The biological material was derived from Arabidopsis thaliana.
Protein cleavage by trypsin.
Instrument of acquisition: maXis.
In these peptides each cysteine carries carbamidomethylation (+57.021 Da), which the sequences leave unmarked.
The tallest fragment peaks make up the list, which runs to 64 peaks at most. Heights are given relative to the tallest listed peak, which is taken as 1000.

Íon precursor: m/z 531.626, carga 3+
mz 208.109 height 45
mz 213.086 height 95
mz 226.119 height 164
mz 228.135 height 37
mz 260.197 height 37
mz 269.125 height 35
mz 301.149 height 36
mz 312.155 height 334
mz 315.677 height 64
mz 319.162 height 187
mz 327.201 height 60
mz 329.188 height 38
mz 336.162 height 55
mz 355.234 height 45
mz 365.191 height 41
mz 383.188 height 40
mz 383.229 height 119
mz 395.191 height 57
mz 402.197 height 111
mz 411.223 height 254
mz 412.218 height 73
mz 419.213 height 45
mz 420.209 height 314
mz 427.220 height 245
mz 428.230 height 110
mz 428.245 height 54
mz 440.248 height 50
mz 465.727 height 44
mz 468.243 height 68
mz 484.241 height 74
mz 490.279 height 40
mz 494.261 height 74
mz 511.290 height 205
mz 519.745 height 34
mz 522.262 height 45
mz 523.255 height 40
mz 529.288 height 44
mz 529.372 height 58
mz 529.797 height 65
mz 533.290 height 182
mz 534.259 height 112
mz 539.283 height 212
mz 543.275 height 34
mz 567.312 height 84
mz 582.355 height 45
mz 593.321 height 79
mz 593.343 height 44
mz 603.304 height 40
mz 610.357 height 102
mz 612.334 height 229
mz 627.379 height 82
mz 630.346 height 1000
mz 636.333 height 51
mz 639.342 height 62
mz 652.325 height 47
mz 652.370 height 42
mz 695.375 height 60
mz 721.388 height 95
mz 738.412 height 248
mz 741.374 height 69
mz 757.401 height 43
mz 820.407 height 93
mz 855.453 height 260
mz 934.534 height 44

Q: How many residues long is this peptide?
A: The peptide is 15 residues long.

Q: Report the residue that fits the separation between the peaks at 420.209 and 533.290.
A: The gap comes to 113.081. The residue that fits is leucine or isoleucine (L/I), residue mass 113.084.

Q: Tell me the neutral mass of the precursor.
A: By the relation M = (m/z − 1.00728) × 3, M is 1591.856 Da.

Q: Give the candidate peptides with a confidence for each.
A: AKPDVVQPQPLTN(deam)GK (98%)

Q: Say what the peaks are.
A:
y6	630.346
internal PDV	312.155
y4	420.209
y8	855.453
internal PDVV	411.223
b7	738.412
internal PLTN(deam)	427.220
y6-H2O	612.334
internal PDVVQ	539.283
b5	511.290
y3	319.162
y5	533.290
internal QP	226.119
y4-H2O	402.197
y8(2+)	428.230
b6	610.357
b7-NH3	721.388
internal PD	213.086
b6-NH3	593.321
b5-NH3	494.261
internal PLTN(deam)G	484.241
b4	412.218
y7-NH3	741.374
y6(2+)	315.677
internal VVQ	327.201
b13(2+)	695.375
b4-NH3	395.191
internal PDVVQP	636.333
internal KPDV	440.248
internal VQ	228.135
y3-H2O	301.149

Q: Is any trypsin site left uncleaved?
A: Missed cleavages: none.

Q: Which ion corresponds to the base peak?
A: The ion at m/z 630.346 is y6, corresponding to the last 6 residues (PLTNGK), charge 1+.

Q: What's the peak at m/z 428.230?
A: The ion at m/z 428.230 is y8(2+), corresponding to the last 8 residues (PQPLTNGK), charge 2+.

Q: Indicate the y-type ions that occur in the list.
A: y3, y4, y5, y6 and y8.